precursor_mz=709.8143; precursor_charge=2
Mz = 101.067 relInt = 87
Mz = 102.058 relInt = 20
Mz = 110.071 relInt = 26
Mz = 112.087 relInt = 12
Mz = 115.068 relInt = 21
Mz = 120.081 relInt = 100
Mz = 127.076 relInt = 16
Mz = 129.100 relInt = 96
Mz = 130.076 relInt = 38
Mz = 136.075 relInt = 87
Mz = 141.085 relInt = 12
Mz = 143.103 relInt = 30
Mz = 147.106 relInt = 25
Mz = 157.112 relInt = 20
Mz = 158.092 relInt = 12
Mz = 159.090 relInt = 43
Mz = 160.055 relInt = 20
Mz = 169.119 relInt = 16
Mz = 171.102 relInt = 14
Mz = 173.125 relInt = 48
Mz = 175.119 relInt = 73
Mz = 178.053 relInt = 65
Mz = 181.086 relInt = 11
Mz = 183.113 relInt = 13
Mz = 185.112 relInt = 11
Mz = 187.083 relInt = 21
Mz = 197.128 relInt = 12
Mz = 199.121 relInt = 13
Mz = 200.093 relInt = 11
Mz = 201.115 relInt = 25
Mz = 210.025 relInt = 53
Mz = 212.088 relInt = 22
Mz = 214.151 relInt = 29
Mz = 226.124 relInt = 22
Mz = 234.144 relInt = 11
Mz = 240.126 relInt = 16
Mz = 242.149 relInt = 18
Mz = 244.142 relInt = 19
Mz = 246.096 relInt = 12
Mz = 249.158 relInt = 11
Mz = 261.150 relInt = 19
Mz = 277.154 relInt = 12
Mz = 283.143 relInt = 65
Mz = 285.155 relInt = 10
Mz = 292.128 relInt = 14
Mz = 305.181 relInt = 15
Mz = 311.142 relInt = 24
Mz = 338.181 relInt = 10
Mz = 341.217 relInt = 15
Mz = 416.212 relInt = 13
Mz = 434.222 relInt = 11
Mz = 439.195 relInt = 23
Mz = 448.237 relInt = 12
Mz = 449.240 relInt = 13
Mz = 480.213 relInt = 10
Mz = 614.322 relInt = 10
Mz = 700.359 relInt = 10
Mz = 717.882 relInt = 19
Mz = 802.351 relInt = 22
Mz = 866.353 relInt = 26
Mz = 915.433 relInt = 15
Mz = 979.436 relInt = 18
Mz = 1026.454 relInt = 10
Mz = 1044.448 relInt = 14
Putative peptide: FYELGEEAM(ox)E(cam)K - 35%
Neutral mass: 1417.614 Da
What each peak is: 120.081 [immonium F], 136.075 [immonium Y], 283.143 [a2], 866.353 [y7], 311.142 [b2], 979.436 [y8], 416.212 [y3-CH4SO], 480.213 [y3]

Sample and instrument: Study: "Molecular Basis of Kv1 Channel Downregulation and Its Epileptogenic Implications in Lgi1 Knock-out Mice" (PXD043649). The sample was obtained from Mus musculus. Sample conditions: extract: anti-Kv1.2 immunoprecipitate (CHAPS-solubilised). The peptides come from proteins digested with trypsin. The peptides were measured on Q Exactive.